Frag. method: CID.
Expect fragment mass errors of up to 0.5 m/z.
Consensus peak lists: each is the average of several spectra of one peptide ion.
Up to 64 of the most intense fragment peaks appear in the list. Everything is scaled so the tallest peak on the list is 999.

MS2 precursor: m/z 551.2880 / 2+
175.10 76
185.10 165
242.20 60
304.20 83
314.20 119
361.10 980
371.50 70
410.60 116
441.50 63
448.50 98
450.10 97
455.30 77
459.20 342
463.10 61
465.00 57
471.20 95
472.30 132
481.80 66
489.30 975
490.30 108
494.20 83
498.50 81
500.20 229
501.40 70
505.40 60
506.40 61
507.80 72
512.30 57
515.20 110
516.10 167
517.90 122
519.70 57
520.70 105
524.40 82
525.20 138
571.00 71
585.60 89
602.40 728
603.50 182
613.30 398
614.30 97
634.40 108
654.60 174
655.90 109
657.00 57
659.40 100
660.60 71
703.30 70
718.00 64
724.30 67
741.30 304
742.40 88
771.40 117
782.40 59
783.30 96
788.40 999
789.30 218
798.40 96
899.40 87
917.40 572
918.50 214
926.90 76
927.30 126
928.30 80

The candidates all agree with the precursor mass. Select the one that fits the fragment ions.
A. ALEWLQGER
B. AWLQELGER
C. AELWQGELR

Answer: A, ALEWLQGER. The matched b and y ions number 16 for A, 9 for B and 7 for C.

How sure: 99%
Peak labels: 175.10 [y1] | 185.10 [b2] | 304.20 [y2] | 314.20 [b3] | 361.10 [y3] | 459.20 [y7++] | 471.20 [y4-H2O] | 489.30 [y4] | 490.30 [y4 isotope] | 500.20 [b4] | 501.40 [b4 isotope] | 602.40 [y5] | 603.50 [y5 isotope] | 613.30 [b5] | 614.30 [b5 isotope] | 724.30 [b6-NH3] | 741.30 [b6] | 742.40 [b6 isotope] | 771.40 [y6-NH3] | 788.40 [y6] | 789.30 [y6 isotope] | 798.40 [b7] | 899.40 [y7-H2O or a8] | 917.40 [y7] | 918.50 [y7 isotope] | 927.30 [b8] | 928.30 [b8 isotope]